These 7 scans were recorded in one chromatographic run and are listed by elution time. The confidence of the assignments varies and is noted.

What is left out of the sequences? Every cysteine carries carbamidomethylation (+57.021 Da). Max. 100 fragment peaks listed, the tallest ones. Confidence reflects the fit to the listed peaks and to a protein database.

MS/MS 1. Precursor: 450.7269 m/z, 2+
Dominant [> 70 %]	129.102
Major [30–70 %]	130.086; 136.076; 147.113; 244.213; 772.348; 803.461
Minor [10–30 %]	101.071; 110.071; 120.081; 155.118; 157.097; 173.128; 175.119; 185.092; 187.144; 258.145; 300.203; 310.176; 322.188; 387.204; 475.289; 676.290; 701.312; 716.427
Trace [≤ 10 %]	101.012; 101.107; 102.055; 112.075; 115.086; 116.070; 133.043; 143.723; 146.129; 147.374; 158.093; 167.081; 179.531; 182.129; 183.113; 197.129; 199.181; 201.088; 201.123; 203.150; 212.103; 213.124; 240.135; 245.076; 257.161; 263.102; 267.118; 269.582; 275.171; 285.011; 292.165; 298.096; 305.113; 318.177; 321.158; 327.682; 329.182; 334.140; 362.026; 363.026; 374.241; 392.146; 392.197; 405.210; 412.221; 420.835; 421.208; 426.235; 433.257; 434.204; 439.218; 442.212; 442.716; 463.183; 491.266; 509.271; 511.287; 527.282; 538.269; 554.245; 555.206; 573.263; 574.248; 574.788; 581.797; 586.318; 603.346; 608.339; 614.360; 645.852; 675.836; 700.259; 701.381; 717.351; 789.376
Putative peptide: KAFDEYK (firm, 99%)
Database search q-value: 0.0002; Taxon: Entamoeba histolytica; Neutral mass: 899.439 Da
Annotation: {"a1": 101.107, "immonium E": 102.055, "immonium F": 120.081, "y1-H2O": 129.102, "y1-NH3": 130.086, "immonium Y": 136.076, "y1": 147.113, "b2-H2O": 182.129, "b2-NH3": 183.113, "y2-H2O": 292.165, "y2": 310.176, "int(AFD)": 334.140, "int(FDE)": 392.146, "y3-H2O": 421.208, "y3": 439.218, "precursor-NH3 2+": 442.212, "int(AFDE)": 463.183, "y4": 554.245, "int(FDEY)": 555.206, "b5-H2O": 573.263, "b5-NH3": 574.248, "y5": 701.312, "y6": 772.348}

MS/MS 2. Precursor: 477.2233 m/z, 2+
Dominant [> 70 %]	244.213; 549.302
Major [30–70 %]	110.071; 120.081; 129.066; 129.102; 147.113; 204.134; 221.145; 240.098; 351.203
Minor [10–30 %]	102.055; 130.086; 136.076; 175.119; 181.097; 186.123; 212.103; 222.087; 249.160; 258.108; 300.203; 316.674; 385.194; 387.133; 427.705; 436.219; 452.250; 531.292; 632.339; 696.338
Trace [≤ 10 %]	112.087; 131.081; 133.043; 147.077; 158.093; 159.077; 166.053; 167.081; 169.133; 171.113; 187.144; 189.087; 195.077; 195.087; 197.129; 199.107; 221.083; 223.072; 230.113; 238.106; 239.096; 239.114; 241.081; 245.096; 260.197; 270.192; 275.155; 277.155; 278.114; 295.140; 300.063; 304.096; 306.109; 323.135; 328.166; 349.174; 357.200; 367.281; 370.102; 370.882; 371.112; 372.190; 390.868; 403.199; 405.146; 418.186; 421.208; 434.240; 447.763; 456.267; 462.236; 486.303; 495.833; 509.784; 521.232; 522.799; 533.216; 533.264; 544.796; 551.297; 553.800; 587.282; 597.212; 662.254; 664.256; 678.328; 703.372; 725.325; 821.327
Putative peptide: EQM[Oxidation]PTFGK (firm, 99%)
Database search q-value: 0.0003; Neutral mass: 952.432 Da
Annotation: {"a1": 102.055, "immonium F": 120.081, "y1-H2O": 129.102, "y1-NH3": 130.086, "y1": 147.113, "y2-H2O": 186.123, "y2": 204.134, "a2": 230.113, "b2-H2O": 240.098, "b2-NH3": 241.081, "b2": 258.108, "y5 2+": 275.155, "y3": 351.203, "b3-H2O": 387.133, "int(PTFG)": 403.199, "b3": 405.146, "y4-H2O": 434.240, "y4": 452.250, "y5-H2O": 531.292, "y5": 549.302, "y6-CH4SO": 632.339, "y6-H2O": 678.328, "y6": 696.338}

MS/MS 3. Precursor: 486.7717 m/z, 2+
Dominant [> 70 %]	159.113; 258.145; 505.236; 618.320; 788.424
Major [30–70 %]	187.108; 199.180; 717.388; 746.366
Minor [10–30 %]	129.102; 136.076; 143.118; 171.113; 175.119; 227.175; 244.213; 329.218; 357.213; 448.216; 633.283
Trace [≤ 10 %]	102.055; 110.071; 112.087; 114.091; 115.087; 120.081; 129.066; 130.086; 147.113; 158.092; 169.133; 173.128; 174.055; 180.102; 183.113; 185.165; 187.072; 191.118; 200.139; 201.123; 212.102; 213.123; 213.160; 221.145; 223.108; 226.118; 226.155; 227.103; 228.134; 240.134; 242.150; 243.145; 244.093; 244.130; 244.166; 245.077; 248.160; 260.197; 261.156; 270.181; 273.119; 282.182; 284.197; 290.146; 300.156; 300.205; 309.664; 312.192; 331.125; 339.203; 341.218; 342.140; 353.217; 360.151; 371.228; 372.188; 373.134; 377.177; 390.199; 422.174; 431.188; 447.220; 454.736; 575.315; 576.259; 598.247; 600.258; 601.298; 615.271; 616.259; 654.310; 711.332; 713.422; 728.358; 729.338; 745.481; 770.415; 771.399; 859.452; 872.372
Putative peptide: IIIGEGENK (firm, 99%)
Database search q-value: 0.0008; Taxon: Entamoeba histolytica; Neutral mass: 971.529 Da
Annotation: {"immonium E": 102.055, "y1-H2O": 129.102, "y1-NH3": 130.086, "y1": 147.113, "a2": 199.180, "b2": 227.175, "y2-H2O": 243.145, "y2-NH3": 244.130, "y2": 261.156, "y3-H2O": 372.188, "y3": 390.199, "y4": 447.220, "y5": 576.259, "y6-H2O": 615.271, "y6-NH3": 616.259, "y6": 633.283, "y7-H2O": 728.358, "y7-NH3": 729.338, "y7": 746.366, "y8": 859.452}
Apparently also in the isolation window: SVAVIGASDR/2 at m/z 487.77, with y1 175.119, b2 187.108, b3 258.145, y2 290.146, b4 357.213, y3 377.177, y4 448.216, y5 505.236, y6 618.320, y7 717.388, y8 788.424

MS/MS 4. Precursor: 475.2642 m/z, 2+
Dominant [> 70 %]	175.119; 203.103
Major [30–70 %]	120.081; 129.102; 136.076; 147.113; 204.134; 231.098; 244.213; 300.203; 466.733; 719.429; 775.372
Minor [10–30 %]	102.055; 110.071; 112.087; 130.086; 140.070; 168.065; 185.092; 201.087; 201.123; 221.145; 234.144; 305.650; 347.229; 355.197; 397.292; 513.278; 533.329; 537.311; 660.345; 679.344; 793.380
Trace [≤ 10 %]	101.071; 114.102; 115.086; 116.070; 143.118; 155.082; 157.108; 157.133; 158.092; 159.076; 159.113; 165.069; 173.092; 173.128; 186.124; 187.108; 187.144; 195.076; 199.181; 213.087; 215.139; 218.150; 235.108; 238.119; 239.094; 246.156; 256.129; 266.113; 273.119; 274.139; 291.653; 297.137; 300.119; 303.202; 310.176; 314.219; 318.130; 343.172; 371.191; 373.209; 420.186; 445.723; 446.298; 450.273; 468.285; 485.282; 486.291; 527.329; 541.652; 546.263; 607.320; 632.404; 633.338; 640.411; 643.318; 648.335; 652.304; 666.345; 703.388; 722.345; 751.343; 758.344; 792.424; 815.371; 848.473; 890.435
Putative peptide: TESVSVLSK (firm, 99%)
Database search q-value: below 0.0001; Taxon: Entamoeba histolytica; Neutral mass: 948.514 Da
Annotation: {"immonium E": 102.055, "y1-H2O": 129.102, "y1-NH3": 130.086, "y1": 147.113, "a2": 203.103, "b2-H2O": 213.087, "y4-NH3 2+": 215.139, "b2": 231.098, "y2": 234.144, "int(SVS-H2O)": 256.129, "int(SVS)": 274.139, "b3-H2O": 300.119, "b3": 318.130, "y3": 347.229, "int(SVSV)": 373.209, "y4": 446.298, "y5": 533.329, "y6": 632.404, "y7": 719.429, "y8": 848.473}
Apparently also in the isolation window: RGEGIFDR/2 at m/z 475.25, with y1 175.119, b3 343.172, b5 513.278, y5 607.320, b6 660.345, b7 775.372, y7 793.380

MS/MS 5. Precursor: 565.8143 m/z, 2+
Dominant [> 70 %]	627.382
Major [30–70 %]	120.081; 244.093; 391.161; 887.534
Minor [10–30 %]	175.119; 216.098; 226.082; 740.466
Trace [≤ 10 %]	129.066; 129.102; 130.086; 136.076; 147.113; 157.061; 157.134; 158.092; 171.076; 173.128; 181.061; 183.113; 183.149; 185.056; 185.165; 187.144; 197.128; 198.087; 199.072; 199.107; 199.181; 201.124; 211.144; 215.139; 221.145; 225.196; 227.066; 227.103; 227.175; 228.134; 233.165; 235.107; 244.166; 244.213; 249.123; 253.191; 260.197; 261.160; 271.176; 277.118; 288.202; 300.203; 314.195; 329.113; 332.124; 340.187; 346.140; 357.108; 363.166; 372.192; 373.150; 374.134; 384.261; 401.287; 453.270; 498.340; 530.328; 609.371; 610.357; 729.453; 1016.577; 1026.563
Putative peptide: NEFIPELLR (fair, 70%) or NEFLPELLR (speculative, 30%)
Mass alone cannot separate the I and L versions.
Neutral mass: 1129.614 Da
Annotation (best match): {"immonium F": 120.081, "y1-NH3": 158.092, "y1": 175.119, "int(IP-CO)": 183.149, "int(PE-CO)": 199.107, "int(LL-CO)": 199.181, "int(IP)": 211.144, "a2": 216.098, "b2-H2O": 226.082, "b2-NH3": 227.066, "int(PE)": 227.103, "int(LL)": 227.175, "int(FI-CO)": 233.165, "b2": 244.093, "int(EF-CO)": 249.123, "int(FI)": 261.160, "y2-NH3": 271.176, "int(EF)": 277.118, "y2": 288.202, "y5 2+": 314.195, "int(IPE)": 340.187, "a3": 363.166, "b3-H2O": 373.150, "b3-NH3": 374.134, "y3-NH3": 384.261, "b3": 391.161, "y3": 401.287, "int(IPEL)": 453.270, "y4": 530.328, "y5-H2O": 609.371, "y5-NH3": 610.357, "y5": 627.382, "y6": 740.466, "y7": 887.534, "y8": 1016.577}

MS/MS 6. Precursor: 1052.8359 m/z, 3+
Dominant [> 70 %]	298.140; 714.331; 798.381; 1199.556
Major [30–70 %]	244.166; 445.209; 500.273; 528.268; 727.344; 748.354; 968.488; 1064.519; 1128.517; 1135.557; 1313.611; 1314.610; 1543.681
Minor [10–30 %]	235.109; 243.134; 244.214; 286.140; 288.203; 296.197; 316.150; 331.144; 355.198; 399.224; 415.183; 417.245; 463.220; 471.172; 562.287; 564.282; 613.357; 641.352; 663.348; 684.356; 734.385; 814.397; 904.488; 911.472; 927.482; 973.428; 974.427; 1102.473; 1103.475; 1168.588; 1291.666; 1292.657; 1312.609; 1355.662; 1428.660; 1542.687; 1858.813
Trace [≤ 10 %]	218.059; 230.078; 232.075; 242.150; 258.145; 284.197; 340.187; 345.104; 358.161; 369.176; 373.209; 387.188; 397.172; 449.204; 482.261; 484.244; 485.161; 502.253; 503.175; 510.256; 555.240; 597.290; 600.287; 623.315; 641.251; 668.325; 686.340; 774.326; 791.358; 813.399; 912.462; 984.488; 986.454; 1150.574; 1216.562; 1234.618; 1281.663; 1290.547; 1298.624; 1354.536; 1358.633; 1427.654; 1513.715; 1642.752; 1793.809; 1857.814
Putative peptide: LEDGILSAQGTTLGGDDGTGVACGLAYM[Oxidation]ELR (firm, 99%)
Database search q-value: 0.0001; Taxon: Entamoeba histolytica; Neutral mass: 3155.486 Da
Annotation: {"int(GGD)": 230.078, "int(GLA)": 242.150, "b2": 243.134, "int(TGV)": 258.145, "int(GIL)": 284.197, "int(DGI)": 286.140, "y2": 288.203, "int(VAC)": 331.144, "int(GGDD)": 345.104, "b3": 358.161, "int(GTTL)": 373.209, "a4": 387.188, "b4-H2O": 397.172, "int(DGIL)": 399.224, "b4": 415.183, "y3": 417.245, "a5": 500.273, "b5-H2O": 510.256, "b5": 528.268, "y4": 564.282, "y10 2+": 600.287, "a6": 613.357, "b6": 641.352, "y5-CH4SO": 663.348, "y5": 727.344, "y6-CH4SO": 734.385, "y14-H2O 2+": 748.354, "y6": 798.381, "y8-CH4SO": 904.488, "y7": 911.472, "b9": 927.482, "y8": 968.488, "y9-CH4SO": 1064.519, "y9": 1128.517, "y10-CH4SO": 1135.557, "b12-H2O": 1168.588, "y10": 1199.556, "y11-CH4SO": 1234.618, "b13-H2O": 1281.663, "y11": 1298.624, "y14": 1513.715, "y18-CH4SO": 1793.809, "y18": 1857.814, "y18 isotope": 1858.813}

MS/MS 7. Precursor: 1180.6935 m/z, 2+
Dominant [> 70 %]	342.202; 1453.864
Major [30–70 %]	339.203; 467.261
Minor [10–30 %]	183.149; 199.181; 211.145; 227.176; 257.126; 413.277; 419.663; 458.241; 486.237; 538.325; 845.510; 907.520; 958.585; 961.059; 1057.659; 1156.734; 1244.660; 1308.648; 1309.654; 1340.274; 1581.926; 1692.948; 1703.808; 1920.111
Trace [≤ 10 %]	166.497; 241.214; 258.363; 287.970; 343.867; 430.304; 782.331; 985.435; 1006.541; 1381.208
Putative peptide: LIDVPIQQPAEVVLGTASVLGIK (firm, 99%)
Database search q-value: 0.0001; Taxon: Entamoeba histolytica; Neutral mass: 2359.372 Da
Annotation: {"int(PI-CO)": 183.149, "a2": 199.181, "int(PI)": 211.145, "b2": 227.176, "int(QQ)": 257.126, "int(PIQ)": 339.203, "b3": 342.202, "y4-NH3": 413.277, "y4": 430.304, "int(PIQQ)": 467.261, "b5": 538.325, "y9": 845.510, "b8": 907.520, "y10": 958.585, "y11": 1057.659, "y12": 1156.734, "y15": 1453.864, "y16": 1581.926, "y17-NH3": 1692.948, "y19": 1920.111}

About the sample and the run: Taxonomy: Entamoeba histolytica HM-1:IMSS. Proteins were subjected to digestion with trypsin. For these measurements the instrument was Orbitrap Fusion Lumos.